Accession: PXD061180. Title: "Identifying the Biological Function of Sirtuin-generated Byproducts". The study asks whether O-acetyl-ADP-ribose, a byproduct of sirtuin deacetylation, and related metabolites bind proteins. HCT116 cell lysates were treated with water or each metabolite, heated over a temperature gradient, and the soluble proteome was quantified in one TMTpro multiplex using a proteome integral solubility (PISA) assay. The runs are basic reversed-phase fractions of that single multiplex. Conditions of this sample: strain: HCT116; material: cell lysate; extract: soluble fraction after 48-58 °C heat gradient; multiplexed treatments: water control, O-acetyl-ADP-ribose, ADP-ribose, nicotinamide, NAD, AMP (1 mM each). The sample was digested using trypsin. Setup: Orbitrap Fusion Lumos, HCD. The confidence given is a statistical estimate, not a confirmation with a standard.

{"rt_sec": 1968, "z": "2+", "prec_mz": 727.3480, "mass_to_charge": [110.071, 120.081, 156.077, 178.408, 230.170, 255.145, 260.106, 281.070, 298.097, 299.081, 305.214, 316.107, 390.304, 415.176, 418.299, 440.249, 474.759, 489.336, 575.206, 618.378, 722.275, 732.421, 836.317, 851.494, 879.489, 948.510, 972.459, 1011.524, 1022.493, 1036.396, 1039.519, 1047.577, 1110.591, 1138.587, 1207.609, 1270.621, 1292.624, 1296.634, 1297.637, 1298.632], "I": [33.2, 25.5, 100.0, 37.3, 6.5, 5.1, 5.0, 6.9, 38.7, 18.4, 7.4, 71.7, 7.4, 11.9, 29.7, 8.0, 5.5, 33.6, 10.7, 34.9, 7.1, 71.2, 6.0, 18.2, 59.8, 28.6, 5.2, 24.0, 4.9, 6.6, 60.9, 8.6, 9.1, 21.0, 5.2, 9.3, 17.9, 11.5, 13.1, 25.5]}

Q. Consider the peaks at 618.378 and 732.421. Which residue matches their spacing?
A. They sit 114.043 apart, and that matches asparagine (N) (residue mass 114.043).

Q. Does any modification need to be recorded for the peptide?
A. Yes, it bears a TMTpro tag on the N-terminus, carbamidomethylation on C6 and carbamidomethylation on C8.

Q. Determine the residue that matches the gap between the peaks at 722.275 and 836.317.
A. Gap: 114.042 | Match: asparagine (N) | Residue mass: 114.043

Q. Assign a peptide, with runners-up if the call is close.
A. [+304.2071]-LAENFC[+57.0215]VC[+57.0215]H
Confidence: 0.99

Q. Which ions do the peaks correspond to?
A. 110.071 = H immonium, 120.081 = F immonium, 156.077 = y1, 260.106 = internal C[+57.0215]V, 298.097 = y2-18, 305.214 = whole tag, 316.107 = y2, 390.304 = a1, 415.176 = y3, 418.299 = b1, 489.336 = b2, 575.206 = y4, 618.378 = b3, 722.275 = y5, 732.421 = b4, 836.317 = y6, 851.494 = a5, 879.489 = b5, 1011.524 = a6, 1022.493 = b6-17, 1036.396 = y8, 1039.519 = b6, 1110.591 = a7, 1138.587 = b7

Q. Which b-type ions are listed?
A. b1, b2, b3, b4, b5, b6 and b7.